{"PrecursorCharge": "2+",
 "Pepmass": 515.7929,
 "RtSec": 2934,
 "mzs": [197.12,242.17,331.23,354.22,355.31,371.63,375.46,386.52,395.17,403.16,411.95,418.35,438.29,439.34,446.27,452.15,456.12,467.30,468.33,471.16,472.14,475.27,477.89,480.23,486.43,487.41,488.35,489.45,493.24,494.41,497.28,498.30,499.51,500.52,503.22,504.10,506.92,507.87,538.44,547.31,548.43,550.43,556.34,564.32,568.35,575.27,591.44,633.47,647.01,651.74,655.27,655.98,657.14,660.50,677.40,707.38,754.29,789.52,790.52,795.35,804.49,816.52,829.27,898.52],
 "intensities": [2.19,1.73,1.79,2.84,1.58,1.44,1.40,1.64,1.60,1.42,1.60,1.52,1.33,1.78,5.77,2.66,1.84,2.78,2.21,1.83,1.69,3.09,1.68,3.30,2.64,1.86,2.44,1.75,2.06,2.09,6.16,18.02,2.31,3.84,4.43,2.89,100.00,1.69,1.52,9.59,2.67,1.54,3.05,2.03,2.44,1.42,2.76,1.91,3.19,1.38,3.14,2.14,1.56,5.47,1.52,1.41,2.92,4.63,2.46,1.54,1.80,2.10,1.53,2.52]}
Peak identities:
m/z 446.27: y4+
m/z 547.31: y5+
m/z 660.50: y6+
m/z 789.52: y7+
m/z 354.22: b3-NH3+
m/z 467.30: b4-NH3+
m/z 568.35: b5-NH3+
m/z 754.29: b7-NH3+
m/z 506.92: prec-H2O++
m/z 548.43: y5+ iso1
m/z 790.52: y7+ iso1
Proposed peptide: QIELTDAIK
Confidence: 99%
Molecular formula: C45H79N11O16
Theoretical neutral mass: 1029.5706 Da
Precursor mass error: +0.6 ppm
Backbone bonds with an ion: 4 of 8
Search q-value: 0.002

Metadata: The sample material stems from Clostridioides difficile 050-P50-2011. Sample conditions: material: cells (cytoplasmic proteome); genotype: wild type; treatment: high iron; dose: 15 µM iron; time: exponential growth phase; medium: Clostridium difficile minimal medium (CDMM). Digested with trypsin. Acquisition: CID on LTQ Orbitrap Elite. Fragment tolerance: 0.5 m/z.